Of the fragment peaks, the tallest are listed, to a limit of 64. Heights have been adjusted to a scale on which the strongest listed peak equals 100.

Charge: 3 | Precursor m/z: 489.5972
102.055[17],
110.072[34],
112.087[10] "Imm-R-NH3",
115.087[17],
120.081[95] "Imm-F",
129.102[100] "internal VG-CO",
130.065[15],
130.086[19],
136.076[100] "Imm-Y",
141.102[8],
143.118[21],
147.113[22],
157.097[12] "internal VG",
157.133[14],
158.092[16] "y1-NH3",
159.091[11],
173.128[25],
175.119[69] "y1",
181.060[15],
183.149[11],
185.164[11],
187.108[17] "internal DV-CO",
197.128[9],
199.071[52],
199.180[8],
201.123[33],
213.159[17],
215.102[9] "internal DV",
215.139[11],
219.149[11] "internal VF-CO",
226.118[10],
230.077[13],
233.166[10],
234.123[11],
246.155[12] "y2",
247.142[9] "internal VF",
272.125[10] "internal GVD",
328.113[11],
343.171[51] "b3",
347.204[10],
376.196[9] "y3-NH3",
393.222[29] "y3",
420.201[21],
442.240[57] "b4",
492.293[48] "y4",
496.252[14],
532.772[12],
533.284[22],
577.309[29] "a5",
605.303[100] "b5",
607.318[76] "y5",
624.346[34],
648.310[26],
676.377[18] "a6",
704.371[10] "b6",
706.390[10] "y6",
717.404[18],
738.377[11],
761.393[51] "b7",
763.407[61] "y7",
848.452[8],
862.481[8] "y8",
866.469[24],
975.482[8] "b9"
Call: RADVYVGVDVFAR - confident, 99%
Mods: none
Chemical formula: C66H103N19O19
Theoretical neutral mass: 1465.7678 Da
Mass error: +1.4 ppm
Bonds covered: 10 of 12
Protein match: Cytosolic endo-beta-N-acetylglucosaminidase (ENGASE, Q8NFI3)
Location: 322-334
Protein's organism: Homo sapiens
Neutral mass: 1465.770 Da
Order taken from the database: R1-D3

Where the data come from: Taxon: Homo sapiens. Recorded for this sample: material: peripheral blood mononuclear cells; treatment: untreated control; extract: nuclear proteins; method: Q Exactive LC-MS/MS. The peptides result from digestion with trypsin. Precursor fragmentation: HCD.